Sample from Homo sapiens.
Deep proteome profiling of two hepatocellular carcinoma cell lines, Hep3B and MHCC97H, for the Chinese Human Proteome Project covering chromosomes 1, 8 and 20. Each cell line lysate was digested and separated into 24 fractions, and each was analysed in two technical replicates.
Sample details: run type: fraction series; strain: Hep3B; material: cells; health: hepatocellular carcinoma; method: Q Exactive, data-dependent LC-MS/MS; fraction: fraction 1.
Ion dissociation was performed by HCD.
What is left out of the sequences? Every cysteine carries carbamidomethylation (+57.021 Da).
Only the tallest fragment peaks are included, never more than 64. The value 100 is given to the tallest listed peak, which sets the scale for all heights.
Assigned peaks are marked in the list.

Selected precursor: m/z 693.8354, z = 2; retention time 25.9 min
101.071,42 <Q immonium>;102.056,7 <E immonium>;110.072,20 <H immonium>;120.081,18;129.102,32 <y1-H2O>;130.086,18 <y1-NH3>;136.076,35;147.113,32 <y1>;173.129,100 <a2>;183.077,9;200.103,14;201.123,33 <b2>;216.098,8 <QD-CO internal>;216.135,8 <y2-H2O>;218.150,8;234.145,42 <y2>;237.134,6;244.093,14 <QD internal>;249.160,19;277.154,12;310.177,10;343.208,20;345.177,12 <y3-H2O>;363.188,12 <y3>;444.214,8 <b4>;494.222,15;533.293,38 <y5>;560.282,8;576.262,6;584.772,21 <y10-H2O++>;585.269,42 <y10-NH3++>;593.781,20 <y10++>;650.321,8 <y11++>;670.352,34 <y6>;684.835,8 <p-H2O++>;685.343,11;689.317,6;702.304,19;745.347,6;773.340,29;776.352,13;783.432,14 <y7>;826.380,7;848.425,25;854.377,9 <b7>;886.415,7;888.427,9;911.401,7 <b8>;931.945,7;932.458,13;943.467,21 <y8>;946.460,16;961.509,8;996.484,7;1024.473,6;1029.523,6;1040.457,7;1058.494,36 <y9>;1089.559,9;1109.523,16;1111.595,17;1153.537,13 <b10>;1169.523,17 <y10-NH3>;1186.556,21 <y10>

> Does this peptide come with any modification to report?
No.

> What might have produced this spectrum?
SLQDCLHGIESK
Confidence: high, 99%